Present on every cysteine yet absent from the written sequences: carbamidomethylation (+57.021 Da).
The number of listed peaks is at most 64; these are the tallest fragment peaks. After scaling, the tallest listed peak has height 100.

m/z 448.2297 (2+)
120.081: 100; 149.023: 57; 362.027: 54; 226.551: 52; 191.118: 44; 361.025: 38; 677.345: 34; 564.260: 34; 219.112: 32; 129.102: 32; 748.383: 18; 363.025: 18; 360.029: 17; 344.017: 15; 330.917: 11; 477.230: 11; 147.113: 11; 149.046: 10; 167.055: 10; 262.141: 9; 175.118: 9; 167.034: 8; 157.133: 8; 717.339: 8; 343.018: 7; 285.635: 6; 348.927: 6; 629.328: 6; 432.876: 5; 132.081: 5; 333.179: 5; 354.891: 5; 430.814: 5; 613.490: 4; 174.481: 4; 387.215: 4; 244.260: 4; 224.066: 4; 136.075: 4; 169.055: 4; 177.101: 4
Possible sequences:
1. FALSGSADK (confidence 0.99)
Elemental formula: C39H62N10O14
Theoretical neutral mass: 894.4447 Da
Share of listed intensity explained: 46%
Backbone bonds with an ion: 7 of 8
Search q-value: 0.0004
From protein: Uncharacterized protein (FOMPIDRAFT_1036622, S8FHK0)
Position in protein: 264-272
Fragment assignments: imm. F 120.081, y(1)-H2O 129.102, y(1) 147.113, a(2) 191.118, b(2) 219.112, y(2) 262.141, y(3) 333.179, y(5) 477.230, y(6) 564.260, y(7) 677.345, y(8) 748.383

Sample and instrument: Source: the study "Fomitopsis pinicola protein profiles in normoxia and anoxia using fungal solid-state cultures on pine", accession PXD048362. Species of origin: Fomitopsis pinicola. Proteins were digested with trypsin. These spectra were measured on Orbitrap Exploris 480.